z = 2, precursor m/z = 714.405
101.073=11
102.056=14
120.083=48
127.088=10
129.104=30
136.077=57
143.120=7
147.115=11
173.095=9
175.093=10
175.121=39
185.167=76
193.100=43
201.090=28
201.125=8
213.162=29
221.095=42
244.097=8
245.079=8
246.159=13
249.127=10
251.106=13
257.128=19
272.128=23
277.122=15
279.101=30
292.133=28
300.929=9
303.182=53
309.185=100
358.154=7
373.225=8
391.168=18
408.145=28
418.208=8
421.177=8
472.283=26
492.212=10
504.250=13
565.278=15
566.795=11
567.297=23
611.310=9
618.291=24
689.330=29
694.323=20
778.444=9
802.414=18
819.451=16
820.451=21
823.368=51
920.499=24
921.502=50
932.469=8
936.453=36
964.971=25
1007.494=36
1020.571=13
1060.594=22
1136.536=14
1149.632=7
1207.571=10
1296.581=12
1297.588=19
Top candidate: AVRDELVEVIER (low)
Peak annotations: imm(E) at 102.06, a2 at 143.12, y1 at 175.12

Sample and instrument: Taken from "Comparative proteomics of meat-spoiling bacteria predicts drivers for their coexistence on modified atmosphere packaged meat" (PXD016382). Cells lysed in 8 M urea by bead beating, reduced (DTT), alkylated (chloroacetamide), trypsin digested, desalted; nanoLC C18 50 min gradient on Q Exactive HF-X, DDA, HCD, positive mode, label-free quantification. Conditions of this sample: material: bacterial cells; medium: meat simulation medium; time: exponential growth phase. Protein digestion was performed with trypsin. Fragmentation: HCD; instrument: Q Exactive HF-X.